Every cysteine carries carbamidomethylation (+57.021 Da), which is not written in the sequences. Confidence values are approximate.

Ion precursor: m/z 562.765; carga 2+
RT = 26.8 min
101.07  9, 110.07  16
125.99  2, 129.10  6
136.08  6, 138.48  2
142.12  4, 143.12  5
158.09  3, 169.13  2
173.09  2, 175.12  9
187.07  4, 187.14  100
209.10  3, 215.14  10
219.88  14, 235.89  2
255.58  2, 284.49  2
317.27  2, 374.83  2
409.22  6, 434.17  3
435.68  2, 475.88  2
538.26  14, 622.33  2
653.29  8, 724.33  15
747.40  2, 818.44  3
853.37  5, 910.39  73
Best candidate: TIGEADEYAR (secure, 99%)
Mods: none
Molecular formula: C47H73N13O19
Monoisotopic mass: 1123.5146 Da
Bond coverage: 7 of 9
Observed mass: 1123.515 Da
Interpreted peaks:
101.07  9 unassigned, 110.07  16 unassigned
125.99  2 unassigned, 129.10  6 unassigned
136.08  6 imm Y, 138.48  2 unassigned
142.12  4 unassigned, 143.12  5 unassigned
158.09  3 y1-NH3, 169.13  2 unassigned
173.09  2 unassigned, 175.12  9 y1
187.07  4 int. GE, 187.14  100 a2
209.10  3 unassigned, 215.14  10 b2
219.88  14 unassigned, 235.89  2 unassigned
255.58  2 unassigned, 284.49  2 unassigned
317.27  2 unassigned, 374.83  2 unassigned
409.22  6 y3, 434.17  3 unassigned
435.68  2 unassigned, 475.88  2 unassigned
538.26  14 y4, 622.33  2 unassigned
653.29  8 y5, 724.33  15 y6
747.40  2 unassigned, 818.44  3 unassigned
853.37  5 y7, 910.39  73 y8

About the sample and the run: Protein digestion was performed with trypsin. The fragmentation method was HCD, and the measurements were made on Q Exactive.